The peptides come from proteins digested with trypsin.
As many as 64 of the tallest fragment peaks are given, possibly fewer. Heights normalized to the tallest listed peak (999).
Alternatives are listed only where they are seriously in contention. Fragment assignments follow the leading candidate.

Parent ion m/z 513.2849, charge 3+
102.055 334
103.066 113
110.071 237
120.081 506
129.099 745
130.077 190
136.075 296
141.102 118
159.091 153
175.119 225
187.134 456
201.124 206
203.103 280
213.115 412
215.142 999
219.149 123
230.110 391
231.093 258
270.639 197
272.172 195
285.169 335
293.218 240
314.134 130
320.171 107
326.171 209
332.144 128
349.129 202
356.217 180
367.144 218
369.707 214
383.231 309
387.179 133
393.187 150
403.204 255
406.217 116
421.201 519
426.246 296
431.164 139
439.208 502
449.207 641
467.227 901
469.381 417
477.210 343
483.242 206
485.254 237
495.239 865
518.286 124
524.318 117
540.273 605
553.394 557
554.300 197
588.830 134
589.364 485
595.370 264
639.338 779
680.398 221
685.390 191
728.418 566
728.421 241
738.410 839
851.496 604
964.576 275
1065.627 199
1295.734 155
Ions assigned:
y1 +R 175.119
y2 +P 272.172
y4 +HM 540.273
y4^2 270.639
y5 +V 639.338
y5^2 320.171
y6 +V 738.410
y6^2 369.707
y7 +L 851.496
y7^2 426.246
y8 +L 964.576
y9 +T 1065.627
y9-H2O^2 524.318
y10-H2O^2 588.830
b3-H2O 326.171
a1 102.055
a2 215.142
TET-H2O internal 314.134
TET internal 332.144
imm(H) 110.071
Sequence: ELTETLLVVHMPR, 0.99
PTMs: none | Elemental formula: C68H116N18O20S | Calculated mass: 1536.8334 Da | Cleavages seen: 8 of 12 | Peptide ends: one end was not made by the enzyme | Order taken from the database: E1-E4, H10-M11